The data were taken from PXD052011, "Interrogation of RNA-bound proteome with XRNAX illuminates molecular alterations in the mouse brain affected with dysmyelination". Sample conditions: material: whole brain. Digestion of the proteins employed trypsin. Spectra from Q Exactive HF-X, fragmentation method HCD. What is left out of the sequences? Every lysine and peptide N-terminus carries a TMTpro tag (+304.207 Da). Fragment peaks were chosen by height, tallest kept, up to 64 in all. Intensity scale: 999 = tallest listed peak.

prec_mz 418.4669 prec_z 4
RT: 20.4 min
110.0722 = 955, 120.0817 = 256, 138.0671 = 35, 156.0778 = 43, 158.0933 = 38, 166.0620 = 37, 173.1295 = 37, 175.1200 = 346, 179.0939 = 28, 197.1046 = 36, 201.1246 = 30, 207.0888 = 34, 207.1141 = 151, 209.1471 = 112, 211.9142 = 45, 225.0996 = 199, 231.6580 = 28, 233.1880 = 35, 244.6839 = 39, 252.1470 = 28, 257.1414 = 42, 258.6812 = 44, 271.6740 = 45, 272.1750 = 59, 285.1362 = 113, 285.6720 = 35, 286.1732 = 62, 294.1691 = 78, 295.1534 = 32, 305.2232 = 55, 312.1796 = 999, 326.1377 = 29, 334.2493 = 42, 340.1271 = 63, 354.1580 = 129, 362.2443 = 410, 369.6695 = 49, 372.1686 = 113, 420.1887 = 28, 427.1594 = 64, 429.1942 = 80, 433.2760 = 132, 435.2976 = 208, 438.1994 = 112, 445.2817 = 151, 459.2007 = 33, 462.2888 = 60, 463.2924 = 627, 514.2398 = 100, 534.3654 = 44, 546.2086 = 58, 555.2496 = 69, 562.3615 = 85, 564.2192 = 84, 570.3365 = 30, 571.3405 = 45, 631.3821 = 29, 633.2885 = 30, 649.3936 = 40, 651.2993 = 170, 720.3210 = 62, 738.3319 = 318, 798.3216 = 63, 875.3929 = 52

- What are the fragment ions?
  312.1796 [y2] | 110.0722 [Imm-H] | 175.1200 [y1] | 738.3319 [y6] | 120.0817 [Imm-F] | 225.0996 [int. HS] | 651.2993 [y5] | 354.1580 [int. SFH-H2O] | 285.1362 [int. FH] | 372.1686 [int. SFH] | 438.1994 [y7^2+] | 514.2398 [y4] | 429.1942 [y7-H2O^2+] | 294.1691 [y2-H2O] | 555.2496 [y9^2+] | 427.1594 [int. SHSD] | 340.1271 [int. HSD] | 720.3210 [y6-H2O] | 875.3929 [y7] | 369.6695 [y6^2+] | 534.3654 [a3] | 257.1414 [int. FH-CO] | 649.3936 [b4] | 158.0933 [y1-NH3] | 173.1295 [int. TV-CO] | 197.1046 [int. HS-CO] | 207.0888 [int. HS-H2O] | 459.2007 [int. SFHS] | 295.1534 [y2-NH3] | 633.2885 [y5-H2O] | 201.1246 [int. TV] | 631.3821 [b4-H2O]

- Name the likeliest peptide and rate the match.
  GTVSFHSHSDHR 99%